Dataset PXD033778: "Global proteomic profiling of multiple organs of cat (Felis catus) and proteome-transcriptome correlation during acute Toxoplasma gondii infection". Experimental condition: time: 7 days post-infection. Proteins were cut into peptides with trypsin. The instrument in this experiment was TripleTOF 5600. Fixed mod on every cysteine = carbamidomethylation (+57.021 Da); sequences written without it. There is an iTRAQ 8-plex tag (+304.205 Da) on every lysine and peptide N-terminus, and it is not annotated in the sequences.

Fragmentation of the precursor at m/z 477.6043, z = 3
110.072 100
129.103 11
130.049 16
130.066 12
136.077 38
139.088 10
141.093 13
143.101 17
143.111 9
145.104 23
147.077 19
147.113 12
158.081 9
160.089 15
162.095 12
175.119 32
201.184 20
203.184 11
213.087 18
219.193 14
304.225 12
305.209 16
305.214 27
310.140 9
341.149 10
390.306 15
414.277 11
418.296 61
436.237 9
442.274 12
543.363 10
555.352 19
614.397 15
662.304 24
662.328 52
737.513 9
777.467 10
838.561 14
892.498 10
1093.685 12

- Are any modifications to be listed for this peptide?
  None to report.

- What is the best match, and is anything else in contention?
  HPDYAILAAR
How sure: near certain, 99%

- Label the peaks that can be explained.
  110.072,H immonium
136.077,Y immonium
175.119,y1
305.214,cleaved tag
414.277,a1
442.274,b1
543.363,y5
614.397,y6
777.467,y7
892.498,y8